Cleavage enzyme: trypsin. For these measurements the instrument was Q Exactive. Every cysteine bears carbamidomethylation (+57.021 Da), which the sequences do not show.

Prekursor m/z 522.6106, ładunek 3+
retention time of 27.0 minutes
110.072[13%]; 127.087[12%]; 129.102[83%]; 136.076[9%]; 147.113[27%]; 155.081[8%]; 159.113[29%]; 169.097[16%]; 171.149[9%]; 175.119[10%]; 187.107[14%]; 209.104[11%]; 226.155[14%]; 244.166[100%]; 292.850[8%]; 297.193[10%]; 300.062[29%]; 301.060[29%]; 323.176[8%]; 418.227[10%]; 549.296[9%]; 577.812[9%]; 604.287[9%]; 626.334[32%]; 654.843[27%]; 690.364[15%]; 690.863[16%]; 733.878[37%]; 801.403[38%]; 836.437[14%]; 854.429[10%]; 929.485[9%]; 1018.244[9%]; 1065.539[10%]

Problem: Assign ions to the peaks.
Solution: 147.113 y(1) +K, 244.166 y(2) +P, 801.403 y(7), 929.485 y(8) +K, 549.296 y(10) 2+ +PA, 577.812 y(11) 2+ +G, 626.334 y(12) 2+ +P, 654.843 y(13) 2+ +G, 690.364 y(14) 2+ +A, 733.878 y(15) 2+ +S, 187.107 b(2) +VS, 129.102 y(1)-H2O, 226.155 y(2)-H2O, 169.097 b(2)-H2O, 159.113 a(2), 127.087 internal GP-CO, 155.081 internal GP, 297.193 internal PAK, 690.863 y(14) 2+ isotope

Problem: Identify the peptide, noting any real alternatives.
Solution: VSAGPGPAKPETTEPK
Match confidence: 0.99

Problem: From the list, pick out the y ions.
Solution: y1, y2, y7, y8, y10, y11, y12, y13, y14 and y15.

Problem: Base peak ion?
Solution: The signal at m/z 244.166 is annotated y(2): the last 2 residues (PK), charge 1+.